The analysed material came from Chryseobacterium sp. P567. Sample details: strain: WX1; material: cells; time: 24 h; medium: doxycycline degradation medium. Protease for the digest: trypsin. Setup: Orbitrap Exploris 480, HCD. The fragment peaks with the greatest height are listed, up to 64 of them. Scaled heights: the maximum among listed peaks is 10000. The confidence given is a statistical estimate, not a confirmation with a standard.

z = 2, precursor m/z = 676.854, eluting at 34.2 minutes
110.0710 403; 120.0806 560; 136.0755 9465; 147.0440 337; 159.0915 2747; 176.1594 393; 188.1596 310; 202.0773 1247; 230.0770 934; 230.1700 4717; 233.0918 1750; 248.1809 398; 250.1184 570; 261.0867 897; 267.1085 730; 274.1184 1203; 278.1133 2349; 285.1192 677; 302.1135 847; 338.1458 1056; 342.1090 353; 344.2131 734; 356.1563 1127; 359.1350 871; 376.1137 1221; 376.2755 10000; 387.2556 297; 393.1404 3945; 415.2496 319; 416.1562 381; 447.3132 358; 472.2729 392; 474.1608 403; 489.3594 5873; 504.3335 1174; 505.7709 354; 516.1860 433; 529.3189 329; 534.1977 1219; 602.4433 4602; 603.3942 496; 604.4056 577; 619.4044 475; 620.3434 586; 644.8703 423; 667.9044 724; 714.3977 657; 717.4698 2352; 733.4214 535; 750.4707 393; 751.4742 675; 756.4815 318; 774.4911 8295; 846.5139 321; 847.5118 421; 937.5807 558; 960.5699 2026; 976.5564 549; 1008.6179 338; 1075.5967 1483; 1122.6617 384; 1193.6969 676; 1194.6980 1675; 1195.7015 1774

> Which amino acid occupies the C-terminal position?
K, that is, lysine.

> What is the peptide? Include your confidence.
YNDWGDLIK[TMT6plex] 0.99

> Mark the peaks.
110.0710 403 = unknown; 120.0806 560 = unknown; 136.0755 9465 = imm. Y; 147.0440 337 = unknown; 159.0915 2747 = imm. W; 176.1594 393 = unknown; 188.1596 310 = unknown; 202.0773 1247 = unknown; 230.0770 934 = internal ND; 230.1700 4717 = cleaved tag; 233.0918 1750 = unknown; 248.1809 398 = unknown; 250.1184 570 = a2; 261.0867 897 = b2-NH3; 267.1085 730 = unknown; 274.1184 1203 = internal DW-CO; 278.1133 2349 = b2; 285.1192 677 = unknown; 302.1135 847 = internal DW; 338.1458 1056 = unknown; 342.1090 353 = unknown; 344.2131 734 = unknown; 356.1563 1127 = unknown; 359.1350 871 = internal DWG; 376.1137 1221 = b3-NH3; 376.2755 10000 = y1; 387.2556 297 = unknown; 393.1404 3945 = b3; 415.2496 319 = unknown; 416.1562 381 = internal NDW; 447.3132 358 = unknown; 472.2729 392 = y6-NH3++; 474.1608 403 = internal DWGD; 489.3594 5873 = y2; 504.3335 1174 = unknown; 505.7709 354 = unknown; 516.1860 433 = unknown; 529.3189 329 = unknown; 534.1977 1219 = unknown; 602.4433 4602 = y3; 603.3942 496 = unknown; 604.4056 577 = unknown; 619.4044 475 = unknown; 620.3434 586 = unknown; 644.8703 423 = unknown; 667.9044 724 = unknown; 714.3977 657 = unknown; 717.4698 2352 = y4; 733.4214 535 = unknown; 750.4707 393 = unknown; 751.4742 675 = unknown; 756.4815 318 = y5-H2O; 774.4911 8295 = y5; 846.5139 321 = unknown; 847.5118 421 = unknown; 937.5807 558 = unknown; 960.5699 2026 = y6; 976.5564 549 = unknown; 1008.6179 338 = unknown; 1075.5967 1483 = y7; 1122.6617 384 = unknown; 1193.6969 676 = unknown; 1194.6980 1675 = unknown; 1195.7015 1774 = unknown

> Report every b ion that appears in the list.
b2 and b3.

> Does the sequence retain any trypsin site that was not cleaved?
No missed cleavages.

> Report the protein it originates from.
Fused isobutyryl-CoA mutase (icmF, A0A1Z3W583, Chryseobacterium indologenes), residues 537 to 545 (not unique: other genes encoding it, 1).

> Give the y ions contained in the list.
y1, y2, y3, y4, y5, y6 and y7.